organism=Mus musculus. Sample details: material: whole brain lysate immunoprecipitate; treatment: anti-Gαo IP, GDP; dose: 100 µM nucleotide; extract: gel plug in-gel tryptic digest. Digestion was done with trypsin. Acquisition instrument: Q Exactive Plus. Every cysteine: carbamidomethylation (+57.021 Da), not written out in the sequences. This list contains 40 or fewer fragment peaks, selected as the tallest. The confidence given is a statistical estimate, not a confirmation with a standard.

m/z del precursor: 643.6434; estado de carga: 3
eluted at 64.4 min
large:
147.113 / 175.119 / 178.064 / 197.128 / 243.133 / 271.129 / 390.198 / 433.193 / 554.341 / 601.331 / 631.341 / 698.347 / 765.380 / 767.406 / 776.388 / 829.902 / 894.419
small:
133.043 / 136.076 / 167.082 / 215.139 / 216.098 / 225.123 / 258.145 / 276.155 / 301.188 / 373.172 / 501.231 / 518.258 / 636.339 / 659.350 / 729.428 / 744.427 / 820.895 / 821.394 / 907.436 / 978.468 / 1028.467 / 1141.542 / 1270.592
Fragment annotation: 243.133 a_2+, 829.902 y_13++, 271.129 b_2+, 631.341 y_5+, 390.198 y_3+, 147.113 y_1+, 894.419 y_14++, 765.380 y_12++, 373.172 y_3-NH3+, 501.231 y_4-NH3+, 518.258 y_4+, 821.394 y_13-NH3++, 258.145 y_2-H2O+, 636.339 y_10++, 820.895 y_13-H2O++, 744.427 y_6+, 276.155 y_2+
Putative IDs:
* (ac)-VEEEEERNQILQNEK | fairly confident
Modifications: acetylation on the N-terminus
Elemental formula: C79H129N23O33
Theoretical neutral mass: 1927.9123 Da
Mass error: -2.0 ppm
Intensity explained: 50%
Backbone bonds with an ion: 10 of 14